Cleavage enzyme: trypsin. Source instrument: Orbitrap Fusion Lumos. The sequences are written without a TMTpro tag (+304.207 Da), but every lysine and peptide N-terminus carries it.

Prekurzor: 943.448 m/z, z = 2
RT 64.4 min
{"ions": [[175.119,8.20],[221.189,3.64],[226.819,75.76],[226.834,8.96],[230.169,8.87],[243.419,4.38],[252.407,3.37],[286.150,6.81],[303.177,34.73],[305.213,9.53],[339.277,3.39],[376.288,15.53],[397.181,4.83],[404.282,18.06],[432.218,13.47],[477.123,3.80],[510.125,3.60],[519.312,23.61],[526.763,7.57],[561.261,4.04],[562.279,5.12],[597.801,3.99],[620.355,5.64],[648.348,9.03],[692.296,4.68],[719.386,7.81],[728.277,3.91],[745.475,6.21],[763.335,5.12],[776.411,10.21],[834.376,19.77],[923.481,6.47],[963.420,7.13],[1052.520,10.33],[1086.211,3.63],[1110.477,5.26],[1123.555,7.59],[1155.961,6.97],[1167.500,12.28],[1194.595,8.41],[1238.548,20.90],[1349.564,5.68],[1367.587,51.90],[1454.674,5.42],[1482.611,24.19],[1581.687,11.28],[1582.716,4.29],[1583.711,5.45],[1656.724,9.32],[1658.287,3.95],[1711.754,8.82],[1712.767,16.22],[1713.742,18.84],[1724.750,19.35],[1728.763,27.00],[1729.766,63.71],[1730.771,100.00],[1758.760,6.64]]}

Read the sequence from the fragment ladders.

The precursor is at m/z 943.448, its charge is 2+, and its neutral mass is 1884.881 Da.

From the C-terminus, the y series, with water plus one proton (19.018) as its origin:
y1 175.119: +156.101 = R
y2 303.177: +128.058 = Q
y3 432.218: +129.041 = E
y4 561.261: +129.043 = E
y5 692.296: +131.035 = M
y6 763.335: +71.039 = A
y7 834.376: +71.041 = A
y8 963.420: +129.044 = E
y9 1110.477: +147.057 = F
y10 1167.500: +57.023 = G
y11 1238.548: +71.048 = A
y12 1367.587: +129.039 = E
y13 1482.611: +115.024 = D
Step from the final y ion to the whole peptide (MH+): 403.28 = V with the terminal +304.21

b-ion series, N-terminus onward, starting at 1.007 (a proton):
b1 404.282: +403.275 = V with the terminal +304.21
b2 519.312: +115.030 = D
b3 648.348: +129.036 = E
b4 719.386: +71.038 = A
b5 776.411: +57.025 = G
b6 923.481: +147.070 = F
b7 1052.520: +129.039 = E
b8 1123.555: +71.035 = A
b9 1194.595: +71.040 = A
b11 1454.674: +260.079 = a gap that could be E + M
b12 1583.711: +129.037 = E
b13 1711.754: +128.043 = Q
Step from the final b ion to the whole peptide (MH+ - H2O): 156.12 = R

For the matched peptide, VDEAGFEAAMEEQR, the calculated mass is 1884.885 Da.

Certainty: near certain
Fragment annotation:
175.119	y1
286.150	y2-NH3
303.177	y2
305.213	intact tag
376.288	a1
404.282	b1
432.218	y3
519.312	b2
561.261	y4
620.355	a3
648.348	b3
692.296	y5
719.386	b4
763.335	y6
776.411	b5
834.376	y7
923.481	b6
963.420	y8
1052.520	b7
1110.477	y9
1123.555	b8
1167.500	y10
1194.595	b9
1238.548	y11
1349.564	y12-H2O
1367.587	y12
1454.674	b11
1482.611	y13
1583.711	b12
1711.754	b13
1712.767	b13 M+1